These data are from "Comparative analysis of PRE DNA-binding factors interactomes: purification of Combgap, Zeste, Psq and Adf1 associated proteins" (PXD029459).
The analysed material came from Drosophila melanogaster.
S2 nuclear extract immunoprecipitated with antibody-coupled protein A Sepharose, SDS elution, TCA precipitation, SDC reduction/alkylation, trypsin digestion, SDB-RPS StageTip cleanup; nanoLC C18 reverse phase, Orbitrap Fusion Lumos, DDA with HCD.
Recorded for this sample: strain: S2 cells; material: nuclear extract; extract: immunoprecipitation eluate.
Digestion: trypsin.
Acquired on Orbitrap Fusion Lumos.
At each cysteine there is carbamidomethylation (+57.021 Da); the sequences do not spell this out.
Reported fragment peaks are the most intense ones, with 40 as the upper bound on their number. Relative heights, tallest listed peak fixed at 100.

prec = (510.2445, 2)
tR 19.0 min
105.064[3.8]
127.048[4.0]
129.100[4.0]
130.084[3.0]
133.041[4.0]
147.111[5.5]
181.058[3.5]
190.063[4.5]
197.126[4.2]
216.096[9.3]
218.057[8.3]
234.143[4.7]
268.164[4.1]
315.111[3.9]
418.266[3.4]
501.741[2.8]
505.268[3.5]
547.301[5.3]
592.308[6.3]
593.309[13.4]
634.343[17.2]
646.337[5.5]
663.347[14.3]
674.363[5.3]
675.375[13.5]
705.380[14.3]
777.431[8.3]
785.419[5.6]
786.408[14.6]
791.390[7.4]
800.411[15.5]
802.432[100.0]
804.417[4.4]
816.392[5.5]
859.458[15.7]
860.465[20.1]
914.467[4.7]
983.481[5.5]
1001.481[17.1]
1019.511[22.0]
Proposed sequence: CGPASEALSK
Certainty: very high, 99%
Modified residues: only the fixed ones
Molecular formula: C41H70N12O16S
Calculated monoisotopic mass: 1018.4753 Da
Share of listed intensity explained: 47%
Source protein: LD07532p (wal, Q7KLW5)
Residues: 69-78
Protein's organism: Drosophila melanogaster
Precursor neutral mass: 1018.474 Da
Assigned peaks: y1-NH3 130.084; a1 133.041; y1 147.111; a2 190.063; b2 218.057; y2 234.143; b3 315.111; y4 418.266; parent-NH3^2+ 501.741; y5 547.301; y6 634.343; y7 705.380; y8-NH3 785.419; y8 802.432; y9 859.458